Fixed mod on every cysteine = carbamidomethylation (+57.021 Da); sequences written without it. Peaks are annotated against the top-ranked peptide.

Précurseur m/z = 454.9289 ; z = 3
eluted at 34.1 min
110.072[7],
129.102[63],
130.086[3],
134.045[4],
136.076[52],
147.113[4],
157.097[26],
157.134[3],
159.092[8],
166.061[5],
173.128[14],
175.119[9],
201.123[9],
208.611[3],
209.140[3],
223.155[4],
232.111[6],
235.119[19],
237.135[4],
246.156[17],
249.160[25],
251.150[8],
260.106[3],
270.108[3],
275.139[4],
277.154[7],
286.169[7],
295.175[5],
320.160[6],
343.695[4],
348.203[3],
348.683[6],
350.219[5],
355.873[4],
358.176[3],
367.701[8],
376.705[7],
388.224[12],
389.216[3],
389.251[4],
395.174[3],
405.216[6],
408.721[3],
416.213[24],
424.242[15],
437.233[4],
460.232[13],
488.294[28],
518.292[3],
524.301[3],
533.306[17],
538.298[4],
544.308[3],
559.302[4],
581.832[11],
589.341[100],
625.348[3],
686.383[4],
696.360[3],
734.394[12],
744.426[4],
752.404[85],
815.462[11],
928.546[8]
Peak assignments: {"129.102": "y1-H2O", "416.213": "y4", "533.306": "y10^2", "173.128": "a2", "388.224": "y11^3", "815.462": "y8", "581.832": "y11^2", "201.123": "b2", "928.546": "y9", "110.072": "imm(H)", "147.113": "y1", "744.426": "y7", "355.873": "y10^3", "625.348": "y12^2", "130.086": "y1-NH3", "544.308": "y5", "208.611": "y4^2", "524.301": "y10-H2O^2"}
Best hit: ISPHLASLKPGDK
How sure: confident, 99%
Formula: C61H103N17O18
Monoisotopic mass: 1361.7667 Da
Error: -1.3 ppm
Matched intensity: 26%
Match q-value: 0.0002
Observed mass: 1361.765 Da

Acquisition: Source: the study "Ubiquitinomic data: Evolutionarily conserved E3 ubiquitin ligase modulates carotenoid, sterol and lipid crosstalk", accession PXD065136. Material from Phaffia rhodozyma was analysed. Experimental condition: strain: CBS 6938; genotype: wild type; material: cells; time: 12 h culture; extract: K-ε-GG ubiquitin remnant peptide enrichment. Digestion of the proteins employed trypsin. Fragmentation was carried out by HCD, with Q Exactive HF-X as the instrument.